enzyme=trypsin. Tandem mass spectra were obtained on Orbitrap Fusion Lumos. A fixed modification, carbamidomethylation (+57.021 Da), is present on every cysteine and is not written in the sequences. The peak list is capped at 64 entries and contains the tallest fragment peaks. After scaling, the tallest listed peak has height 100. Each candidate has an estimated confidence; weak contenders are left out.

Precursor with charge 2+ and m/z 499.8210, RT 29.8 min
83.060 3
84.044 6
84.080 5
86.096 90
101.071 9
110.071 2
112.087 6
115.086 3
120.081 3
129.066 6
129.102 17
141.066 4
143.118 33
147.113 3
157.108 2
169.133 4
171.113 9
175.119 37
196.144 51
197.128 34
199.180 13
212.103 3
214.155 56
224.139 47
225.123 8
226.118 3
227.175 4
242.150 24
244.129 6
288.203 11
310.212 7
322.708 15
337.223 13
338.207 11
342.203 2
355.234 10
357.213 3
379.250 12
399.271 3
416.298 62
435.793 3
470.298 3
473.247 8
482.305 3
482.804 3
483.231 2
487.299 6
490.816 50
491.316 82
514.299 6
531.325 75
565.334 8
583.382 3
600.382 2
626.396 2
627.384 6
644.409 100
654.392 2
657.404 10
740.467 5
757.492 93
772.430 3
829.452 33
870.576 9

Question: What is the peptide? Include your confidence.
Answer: {"QLIIDKIR": "99%"}

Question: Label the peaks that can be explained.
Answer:
imm(Q-NH3)	84.044
imm(K-NH3)	84.080
imm(L/I)	86.096
a1	101.071
imm(R-NH3)	112.087
y1-H2O	157.108
y1	175.119
int. LI-CO	199.180
a2	214.155
b2-H2O	224.139
b2-NH3	225.123
int. LI	227.175
b2	242.150
int. DK	244.129
y2	288.203
y5 2+	322.708
b3-H2O	337.223
b3-NH3	338.207
int. IID	342.203
b3	355.234
int. IDK	357.213
y6 2+	379.250
y3-NH3	399.271
y3	416.298
y7 2+	435.793
int. IIDK	470.298
parent-H2O 2+	490.816
y4-NH3	514.299
y4	531.325
b5-H2O	565.334
y5-H2O	626.396
y5-NH3	627.384
y5	644.409
y6-NH3	740.467
y6	757.492
y7	870.576